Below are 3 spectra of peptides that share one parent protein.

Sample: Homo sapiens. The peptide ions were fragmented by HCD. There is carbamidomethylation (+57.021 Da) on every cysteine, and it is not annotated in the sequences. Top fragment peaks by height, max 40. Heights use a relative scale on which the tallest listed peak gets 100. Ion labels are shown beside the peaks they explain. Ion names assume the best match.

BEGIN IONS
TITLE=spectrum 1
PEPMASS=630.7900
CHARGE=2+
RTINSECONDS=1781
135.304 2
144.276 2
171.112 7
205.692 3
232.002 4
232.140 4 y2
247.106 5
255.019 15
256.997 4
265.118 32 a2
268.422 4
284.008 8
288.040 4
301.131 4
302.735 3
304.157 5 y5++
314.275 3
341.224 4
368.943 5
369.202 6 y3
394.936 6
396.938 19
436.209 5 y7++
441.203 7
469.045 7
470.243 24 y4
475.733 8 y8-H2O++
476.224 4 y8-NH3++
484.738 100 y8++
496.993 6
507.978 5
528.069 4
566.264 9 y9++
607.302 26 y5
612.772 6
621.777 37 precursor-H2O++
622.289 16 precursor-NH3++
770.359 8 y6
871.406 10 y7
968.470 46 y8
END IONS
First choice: EYPTYHTHGR, 0.99

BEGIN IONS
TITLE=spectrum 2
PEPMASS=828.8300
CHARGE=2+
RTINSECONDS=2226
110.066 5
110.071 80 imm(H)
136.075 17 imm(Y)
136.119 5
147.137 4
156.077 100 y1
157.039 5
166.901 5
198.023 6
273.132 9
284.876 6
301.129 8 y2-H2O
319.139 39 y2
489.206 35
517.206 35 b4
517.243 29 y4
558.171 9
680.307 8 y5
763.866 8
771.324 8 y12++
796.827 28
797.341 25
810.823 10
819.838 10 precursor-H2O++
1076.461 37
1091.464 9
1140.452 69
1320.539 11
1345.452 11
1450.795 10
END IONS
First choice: DTYHPM[Oxidation]SEYPTYH, 0.90

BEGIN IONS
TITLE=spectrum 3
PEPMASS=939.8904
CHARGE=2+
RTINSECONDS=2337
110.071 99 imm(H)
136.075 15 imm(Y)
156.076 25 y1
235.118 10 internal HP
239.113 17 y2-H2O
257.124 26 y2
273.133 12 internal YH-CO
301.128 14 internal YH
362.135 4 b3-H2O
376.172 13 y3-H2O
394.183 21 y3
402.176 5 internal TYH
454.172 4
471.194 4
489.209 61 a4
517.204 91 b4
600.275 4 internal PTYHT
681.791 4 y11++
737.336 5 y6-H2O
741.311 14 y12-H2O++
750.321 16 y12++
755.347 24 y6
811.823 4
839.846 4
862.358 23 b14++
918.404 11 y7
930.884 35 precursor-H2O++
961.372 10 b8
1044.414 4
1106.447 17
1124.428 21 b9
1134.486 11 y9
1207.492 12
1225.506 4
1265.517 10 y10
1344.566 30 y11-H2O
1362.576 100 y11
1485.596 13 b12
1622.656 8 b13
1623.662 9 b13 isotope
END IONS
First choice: DTYHPMSEYPTYHTH, 0.99

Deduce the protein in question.
Mucin-1 (MUC1, P15941).

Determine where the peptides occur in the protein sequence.
DTYHPMSEYPTYH (1201-1213), DTYHPMSEYPTYHTH (1201-1215), EYPTYHTHGR (1208-1217).

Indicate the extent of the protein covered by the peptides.
Coverage by residue: 17 of 1255 (1%).